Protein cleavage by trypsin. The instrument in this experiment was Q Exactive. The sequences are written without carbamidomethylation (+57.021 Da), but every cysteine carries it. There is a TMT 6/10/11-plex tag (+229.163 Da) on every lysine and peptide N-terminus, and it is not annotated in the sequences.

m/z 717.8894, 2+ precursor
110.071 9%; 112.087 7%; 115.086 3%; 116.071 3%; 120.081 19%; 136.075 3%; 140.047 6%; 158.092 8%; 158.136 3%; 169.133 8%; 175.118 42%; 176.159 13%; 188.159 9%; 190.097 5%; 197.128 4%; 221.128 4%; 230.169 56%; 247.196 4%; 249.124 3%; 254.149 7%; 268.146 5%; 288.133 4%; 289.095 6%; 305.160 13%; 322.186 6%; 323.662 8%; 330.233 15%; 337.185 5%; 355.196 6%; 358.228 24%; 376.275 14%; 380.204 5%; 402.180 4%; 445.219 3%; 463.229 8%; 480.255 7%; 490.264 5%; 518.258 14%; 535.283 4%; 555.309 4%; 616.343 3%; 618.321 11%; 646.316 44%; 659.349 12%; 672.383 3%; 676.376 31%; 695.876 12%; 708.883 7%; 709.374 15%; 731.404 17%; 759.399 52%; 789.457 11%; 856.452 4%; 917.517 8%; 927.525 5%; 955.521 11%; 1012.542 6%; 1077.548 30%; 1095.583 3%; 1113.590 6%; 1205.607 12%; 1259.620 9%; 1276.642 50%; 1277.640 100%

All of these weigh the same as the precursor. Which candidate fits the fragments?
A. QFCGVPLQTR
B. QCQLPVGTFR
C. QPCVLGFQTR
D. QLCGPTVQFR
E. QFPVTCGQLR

B
Tally of matched b and y ions: 3 for A, 15 for B, 3 for C, 5 for D and 3 for E.

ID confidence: 99%
Explained peaks:
112.087 → imm R-NH3
120.081 → imm F
158.092 → y1-NH3
169.133 → PV-CO internal
175.118 → y1
197.128 → PV internal
221.128 → TF-CO internal
230.169 → whole tag
249.124 → TF internal
254.149 → PVG internal
289.095 → CQ internal
305.160 → y2-NH3
322.186 → y2
330.233 → a1
355.196 → PVGT internal
358.228 → b1
402.180 → CQL internal
463.229 → y4-NH3
480.255 → y4
490.264 → a2
518.258 → b2
618.321 → a3
646.316 → b3
659.349 → y6-NH3
676.376 → y6
708.883 → parent-H2O++
709.374 → parent-NH3++
731.404 → a4
759.399 → b4
789.457 → y7
856.452 → b5
917.517 → y8
927.525 → a6
955.521 → b6
1012.542 → b7
1077.548 → y9
1095.583 → b8-H2O
1113.590 → b8